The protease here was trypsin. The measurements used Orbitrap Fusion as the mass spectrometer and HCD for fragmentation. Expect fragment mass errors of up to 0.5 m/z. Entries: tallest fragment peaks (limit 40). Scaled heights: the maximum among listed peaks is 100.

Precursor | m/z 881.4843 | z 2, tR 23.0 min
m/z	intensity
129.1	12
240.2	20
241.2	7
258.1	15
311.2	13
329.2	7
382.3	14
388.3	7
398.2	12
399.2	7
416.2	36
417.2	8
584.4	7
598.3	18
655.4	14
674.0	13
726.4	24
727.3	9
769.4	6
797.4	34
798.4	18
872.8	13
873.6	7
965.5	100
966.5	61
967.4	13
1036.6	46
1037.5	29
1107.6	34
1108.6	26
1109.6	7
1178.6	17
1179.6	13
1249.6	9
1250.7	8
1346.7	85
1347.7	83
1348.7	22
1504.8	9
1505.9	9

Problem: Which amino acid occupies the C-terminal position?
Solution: Residue: arginine (R).

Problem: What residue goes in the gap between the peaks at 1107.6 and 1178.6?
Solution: Between the peaks lies a gap of 71.0, matching alanine (A), for which the residue mass is 71.0.

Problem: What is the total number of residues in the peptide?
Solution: The peptide has 19 residues.

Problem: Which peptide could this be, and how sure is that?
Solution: KESAPAAAAPAAQPALAAR, 0.98

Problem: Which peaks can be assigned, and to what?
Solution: b2-H2O 240.2, b2 258.1, a4 388.3, b4-H2O 398.2, b4 416.2, b4 iso1 417.2, b6 584.4, y6 598.3, b7 655.4, y15++ 674.0, b8 or y7 726.4, a9 769.4, y8 or b9 797.4, precursor-H2O++ 872.8, y10 965.5, y10 iso1 966.5, y11 1036.6, y11 iso1 1037.5, y12 1107.6, y12 iso1 1108.6, y13 1178.6, y13 iso1 1179.6, y14 1249.6, y14 iso1 1250.7, y15 1346.7, y15 iso1 1347.7, y17 1504.8, y17 iso1 1505.9

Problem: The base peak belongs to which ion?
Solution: The signal at m/z 965.5 corresponds to y10, namely the last 10 residues (PAAQPALAAR), charge 1+.